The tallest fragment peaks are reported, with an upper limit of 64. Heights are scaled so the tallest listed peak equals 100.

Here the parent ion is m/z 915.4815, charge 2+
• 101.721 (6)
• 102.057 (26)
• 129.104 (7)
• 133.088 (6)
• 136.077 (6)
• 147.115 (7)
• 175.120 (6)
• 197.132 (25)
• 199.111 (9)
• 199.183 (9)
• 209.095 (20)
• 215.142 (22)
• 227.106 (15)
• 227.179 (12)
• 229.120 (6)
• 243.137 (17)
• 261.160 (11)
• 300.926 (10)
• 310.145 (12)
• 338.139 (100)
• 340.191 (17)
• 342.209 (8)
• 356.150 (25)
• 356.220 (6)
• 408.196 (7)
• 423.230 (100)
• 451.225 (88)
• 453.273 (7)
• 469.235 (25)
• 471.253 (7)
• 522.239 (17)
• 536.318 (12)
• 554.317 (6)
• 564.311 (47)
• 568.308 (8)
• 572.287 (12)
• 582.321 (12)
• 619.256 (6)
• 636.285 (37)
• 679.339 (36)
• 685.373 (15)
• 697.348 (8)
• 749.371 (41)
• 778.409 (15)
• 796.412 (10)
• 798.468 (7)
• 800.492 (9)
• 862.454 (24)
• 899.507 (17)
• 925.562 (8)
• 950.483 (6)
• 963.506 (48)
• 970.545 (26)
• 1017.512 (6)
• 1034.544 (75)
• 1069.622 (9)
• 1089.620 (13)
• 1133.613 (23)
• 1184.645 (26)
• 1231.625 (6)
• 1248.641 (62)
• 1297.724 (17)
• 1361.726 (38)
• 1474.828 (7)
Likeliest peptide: EPEIIDVATLLNNM[Oxidation]GGK (prob. 99%)
Modified residues: oxidation on M14; Monoisotopic mass: 1828.9241 Da; Explained intensity: 83%; Bonds covered: 14 of 16; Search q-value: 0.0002; Taxon: Carnobacterium divergens; Measured neutral mass: 1828.948 Da; Order taken from the database: E1-P2
Ions assigned:
* 102.057 = a1
* 129.104 = y1-H2O
* 147.115 = y1
* 197.132 = internal TL-H2O
* 199.111 = a2
* 199.183 = internal II-CO
* 209.095 = b2-H2O
* 215.142 = internal TL
* 227.106 = b2
* 227.179 = internal II
* 229.120 = internal ID
* 243.137 = internal EI
* 261.160 = y3
* 338.139 = b3-H2O
* 340.191 = internal PEI
* 342.209 = internal IID
* 356.150 = b3
* 356.220 = internal EII
* 408.196 = y4
* 451.225 = b4-H2O
* 453.273 = internal PEII
* 469.235 = b4
* 471.253 = internal EIID
* 522.239 = y5
* 564.311 = b5-H2O
* 568.308 = internal PEIID
* 572.287 = y6-CH4SO
* 582.321 = b5
* 619.256 = y6-NH3
* 636.285 = y6
* 679.339 = b6-H2O
* 685.373 = y7-CH4SO
* 697.348 = b6
* 749.371 = y7
* 778.409 = b7-H2O
* 796.412 = b7
* 862.454 = y8
* 899.507 = y9-CH4SO
* 963.506 = y9
* 970.545 = y10-CH4SO
* 1017.512 = y10-NH3
* 1034.544 = y10
* 1133.613 = y11
* 1184.645 = y12-CH4SO
* 1231.625 = y12-NH3
* 1248.641 = y12
* 1297.724 = y13-CH4SO
* 1361.726 = y13

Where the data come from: Sample details: material: bacterial cells; medium: meat simulation medium; time: exponential growth phase. Enzyme used for proteolysis: trypsin. Acquisition: HCD on Q Exactive HF-X.